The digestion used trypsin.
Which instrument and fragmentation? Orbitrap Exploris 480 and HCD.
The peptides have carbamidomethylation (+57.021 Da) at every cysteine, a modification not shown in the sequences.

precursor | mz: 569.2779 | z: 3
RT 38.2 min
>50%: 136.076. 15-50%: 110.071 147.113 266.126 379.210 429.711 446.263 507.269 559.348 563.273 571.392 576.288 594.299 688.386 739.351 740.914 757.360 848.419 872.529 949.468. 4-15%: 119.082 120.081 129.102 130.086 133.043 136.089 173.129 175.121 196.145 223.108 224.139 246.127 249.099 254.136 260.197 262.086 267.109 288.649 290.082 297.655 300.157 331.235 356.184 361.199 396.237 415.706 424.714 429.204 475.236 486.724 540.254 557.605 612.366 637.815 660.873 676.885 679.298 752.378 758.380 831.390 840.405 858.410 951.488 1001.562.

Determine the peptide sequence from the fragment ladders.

From precursor m/z 569.2779 and charge 3+, the neutral mass comes to 1704.812 Da.

y series, C-terminal residue first, counted from water plus a proton (19.018):
y1 147.113: +128.095 = K
y2 260.197: +113.084 = L/I
y3 331.235: +71.038 = A
y4 446.263: +115.028 = D
y5 559.348: +113.085 = L/I
y6 688.386: +129.038 = E
y7 848.419: +160.033 = C(+57.02)
y8 949.468: +101.049 = T
Step from the last y ion to MH+: 756.35 = a gap, left open

b ladder, read from the N-terminal end, beginning with a proton (1.007):
b2 266.126: +265.119 = a gap that may be H + Q (this step gives no order)
b3 379.210: +113.084 = L/I
b4 507.269: +128.059 = Q
b5 594.299: +87.030 = S
b6 757.360: +163.061 = Y
b7 858.410: +101.050 = T

Combined: [265.119]LQSYTCELDALK. These steps give only the mass of each gap. Each L may be isoleucine.

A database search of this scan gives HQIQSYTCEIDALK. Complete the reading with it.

HQ accounts for the 265.119 gap (calc. 265.117).
Total: 1704.814 Da calculated, 1704.812 Da from the precursor.

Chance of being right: 99%
Labelled peaks: 147.113 [y1] | 260.197 [y2] | 331.235 [y3] | 446.263 [y4] | 559.348 [y5] | 688.386 [y6] | 848.419 [y7] | 424.714 [y7^2] | 949.468 [y8] | 475.236 [y8^2] | 266.126 [b2] | 379.210 [b3] | 507.269 [b4] | 254.136 [b4^2] | 594.299 [b5] | 297.655 [b5^2] | 757.360 [b6] | 858.410 [b7] | 429.711 [b7^2] | 129.102 [y1-H2O] | 130.086 [y1-NH3] | 831.390 [y7-NH3] | 415.706 [y7-H2O^2] | 249.099 [b2-NH3] | 361.199 [b3-H2O] | 576.288 [b5-H2O] | 288.649 [b5-H2O^2] | 739.351 [b6-H2O] | 840.405 [b7-H2O] | 679.298 [b11-H2O^2] | 563.273 [precursor-H2O^3] | 262.086 [internal TC] | 290.082 [internal CE] | 300.157 [internal IDA] | 110.071 [immonium H] | 133.043 [immonium C(cam)] | 136.076 [immonium Y]